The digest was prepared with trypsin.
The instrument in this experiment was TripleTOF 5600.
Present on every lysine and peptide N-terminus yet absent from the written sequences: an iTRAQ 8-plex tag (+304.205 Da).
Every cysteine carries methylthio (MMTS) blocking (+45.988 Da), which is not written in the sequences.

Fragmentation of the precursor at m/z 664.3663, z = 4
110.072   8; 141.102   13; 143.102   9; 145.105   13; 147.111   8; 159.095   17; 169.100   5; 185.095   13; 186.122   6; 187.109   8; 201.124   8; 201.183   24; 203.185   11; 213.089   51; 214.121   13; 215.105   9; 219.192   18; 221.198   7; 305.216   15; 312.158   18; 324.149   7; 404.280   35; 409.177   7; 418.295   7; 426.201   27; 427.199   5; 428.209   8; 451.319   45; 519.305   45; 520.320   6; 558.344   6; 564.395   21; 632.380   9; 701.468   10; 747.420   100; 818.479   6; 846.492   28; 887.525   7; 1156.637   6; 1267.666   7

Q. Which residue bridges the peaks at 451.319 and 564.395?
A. Measured gap 113.076 versus residue mass 113.084: a match to leucine or isoleucine (L/I).

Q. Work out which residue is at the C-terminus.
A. K, that is, lysine.

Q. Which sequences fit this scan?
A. VDIDVPDVNVQGPDWHLK
P(correct): 99%

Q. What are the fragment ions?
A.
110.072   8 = imm(H); 141.102   13 = n/a; 143.102   9 = n/a; 145.105   13 = n/a; 147.111   8 = n/a; 159.095   17 = imm(W); 169.100   5 = n/a; 185.095   13 = n/a; 186.122   6 = n/a; 187.109   8 = n/a; 201.124   8 = n/a; 201.183   24 = n/a; 203.185   11 = n/a; 213.089   51 = n/a; 214.121   13 = n/a; 215.105   9 = n/a; 219.192   18 = n/a; 221.198   7 = n/a; 305.216   15 = n/a; 312.158   18 = n/a; 324.149   7 = n/a; 404.280   35 = b1; 409.177   7 = n/a; 418.295   7 = n/a; 426.201   27 = n/a; 427.199   5 = n/a; 428.209   8 = int DVNV; 451.319   45 = y1; 519.305   45 = b2; 520.320   6 = n/a; 558.344   6 = n/a; 564.395   21 = y2; 632.380   9 = b3; 701.468   10 = y3; 747.420   100 = b4; 818.479   6 = n/a; 846.492   28 = b5; 887.525   7 = y4; 1156.637   6 = y7; 1267.666   7 = y8-NH3

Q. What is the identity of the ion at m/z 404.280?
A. The peak at m/z 404.280 comes from b1, that is, the first residue (V), charge 1+.